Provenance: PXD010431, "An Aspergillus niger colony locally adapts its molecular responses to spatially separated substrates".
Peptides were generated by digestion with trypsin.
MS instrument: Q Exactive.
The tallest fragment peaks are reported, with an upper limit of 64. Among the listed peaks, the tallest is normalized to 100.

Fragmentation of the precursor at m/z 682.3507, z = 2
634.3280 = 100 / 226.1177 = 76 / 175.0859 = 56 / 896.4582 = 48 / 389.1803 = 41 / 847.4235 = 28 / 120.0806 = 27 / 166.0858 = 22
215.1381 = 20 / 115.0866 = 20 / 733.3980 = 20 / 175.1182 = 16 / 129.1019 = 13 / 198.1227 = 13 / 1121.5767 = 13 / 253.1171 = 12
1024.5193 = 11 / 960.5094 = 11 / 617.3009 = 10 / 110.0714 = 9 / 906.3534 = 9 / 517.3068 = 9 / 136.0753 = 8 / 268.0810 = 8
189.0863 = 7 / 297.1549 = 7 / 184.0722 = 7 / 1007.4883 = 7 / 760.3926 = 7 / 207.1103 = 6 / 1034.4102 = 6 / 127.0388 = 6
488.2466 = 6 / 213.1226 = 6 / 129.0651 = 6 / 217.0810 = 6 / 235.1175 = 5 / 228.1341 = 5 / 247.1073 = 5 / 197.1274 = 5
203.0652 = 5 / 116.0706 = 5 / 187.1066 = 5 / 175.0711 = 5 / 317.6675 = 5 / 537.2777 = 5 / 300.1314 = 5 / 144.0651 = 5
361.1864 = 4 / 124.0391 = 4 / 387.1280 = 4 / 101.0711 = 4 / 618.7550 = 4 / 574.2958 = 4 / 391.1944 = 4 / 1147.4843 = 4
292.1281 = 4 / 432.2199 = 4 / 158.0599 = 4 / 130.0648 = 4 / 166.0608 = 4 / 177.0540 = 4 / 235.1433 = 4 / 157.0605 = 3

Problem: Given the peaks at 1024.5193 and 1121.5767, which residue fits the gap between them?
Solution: The gap amounts to 97.0574; the matching residue is proline (P) at residue mass 97.0528.

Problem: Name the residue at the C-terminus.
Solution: That is arginine (R).

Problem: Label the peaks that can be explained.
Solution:
immonium Q: 101.0711
immonium Y: 136.0753
y1: 175.1182
a2: 215.1381
internal PGA: 226.1177
internal PGAA: 297.1549
y6++: 317.6675
internal PQY: 389.1803
internal QYV: 391.1944
internal PQYV: 488.2466
y5: 537.2777
y6-NH3: 617.3009
y6: 634.3280
y7: 733.3980
y8: 896.4582
y9-NH3: 1007.4883
y9: 1024.5193
y10: 1121.5767

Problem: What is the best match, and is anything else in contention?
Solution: EIPQYVPGAAYR
Assignment confidence: near certain, 99%